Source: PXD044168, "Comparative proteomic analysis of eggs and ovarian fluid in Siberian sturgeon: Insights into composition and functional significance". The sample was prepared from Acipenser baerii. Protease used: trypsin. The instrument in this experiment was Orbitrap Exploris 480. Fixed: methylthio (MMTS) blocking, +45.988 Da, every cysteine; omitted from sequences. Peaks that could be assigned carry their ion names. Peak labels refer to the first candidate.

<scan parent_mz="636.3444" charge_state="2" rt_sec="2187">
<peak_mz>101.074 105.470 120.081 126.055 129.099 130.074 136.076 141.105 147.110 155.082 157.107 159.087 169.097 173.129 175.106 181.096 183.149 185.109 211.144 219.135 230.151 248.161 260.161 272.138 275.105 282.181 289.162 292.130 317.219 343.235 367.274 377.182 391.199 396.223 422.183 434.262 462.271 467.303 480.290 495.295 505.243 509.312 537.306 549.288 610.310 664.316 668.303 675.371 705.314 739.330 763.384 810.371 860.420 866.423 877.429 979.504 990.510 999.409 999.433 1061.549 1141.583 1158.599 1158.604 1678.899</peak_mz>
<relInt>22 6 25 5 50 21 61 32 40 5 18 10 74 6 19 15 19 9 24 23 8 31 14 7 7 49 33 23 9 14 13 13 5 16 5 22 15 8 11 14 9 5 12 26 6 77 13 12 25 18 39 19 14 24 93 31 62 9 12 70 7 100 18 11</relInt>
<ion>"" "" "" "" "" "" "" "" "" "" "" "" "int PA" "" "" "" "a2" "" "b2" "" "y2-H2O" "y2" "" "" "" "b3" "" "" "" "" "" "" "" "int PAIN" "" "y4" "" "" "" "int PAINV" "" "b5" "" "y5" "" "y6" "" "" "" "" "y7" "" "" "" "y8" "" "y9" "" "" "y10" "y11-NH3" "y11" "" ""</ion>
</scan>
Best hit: IPAINVN[+0.9840]DSVTK
Confidence: confident
Modifications: deamidation on N7 | Precursor error: -2.1 ppm | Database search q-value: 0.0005 | Precursor neutral mass: 1270.674 Da